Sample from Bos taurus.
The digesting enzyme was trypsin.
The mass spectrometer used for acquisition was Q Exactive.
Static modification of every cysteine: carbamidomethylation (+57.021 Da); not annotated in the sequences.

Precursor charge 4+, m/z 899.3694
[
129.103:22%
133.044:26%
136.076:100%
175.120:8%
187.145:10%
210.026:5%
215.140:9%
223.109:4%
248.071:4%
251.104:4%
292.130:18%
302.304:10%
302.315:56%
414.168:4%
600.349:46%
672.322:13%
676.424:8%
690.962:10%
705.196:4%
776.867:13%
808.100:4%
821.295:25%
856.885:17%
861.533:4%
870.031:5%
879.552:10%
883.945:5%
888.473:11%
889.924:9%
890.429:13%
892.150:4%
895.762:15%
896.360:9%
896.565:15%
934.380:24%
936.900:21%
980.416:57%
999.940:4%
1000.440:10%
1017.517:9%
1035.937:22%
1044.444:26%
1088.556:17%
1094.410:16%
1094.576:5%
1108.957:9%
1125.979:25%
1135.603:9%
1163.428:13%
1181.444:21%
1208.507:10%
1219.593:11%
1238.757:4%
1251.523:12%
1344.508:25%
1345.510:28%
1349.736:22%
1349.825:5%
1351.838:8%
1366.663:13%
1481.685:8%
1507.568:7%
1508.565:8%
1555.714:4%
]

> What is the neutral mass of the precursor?
3593.448 Da, i.e. (m/z − 1.00728) × 4.

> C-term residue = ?
Arginine, R.

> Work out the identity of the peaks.
133.044	immonium C(cam)
136.076	immonium Y
175.120	y1
223.109	int(SY-CO)
248.071	int(CS)
251.104	int(SY)
292.130	int(YQ)
414.168	int(SYY)
600.349	y5
776.867	y13++
821.295	b6
856.885	y14++
888.473	y7
934.380	b7
936.900	y15++
980.416	y16++
1017.517	y8
1035.937	y17-NH3++
1044.444	y17++
1088.556	y9
1094.410	b8
1125.979	y18++
1163.428	b9-H2O
1181.444	b9
1219.593	y10
1344.508	b10
1345.510	b10 isotope
1366.663	y11
1481.685	y12
1507.568	b11
1508.565	b11 isotope

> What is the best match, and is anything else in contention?
KCQCDELCSYYQSCCADFMAECKPQVTR
Confidence in the match: firm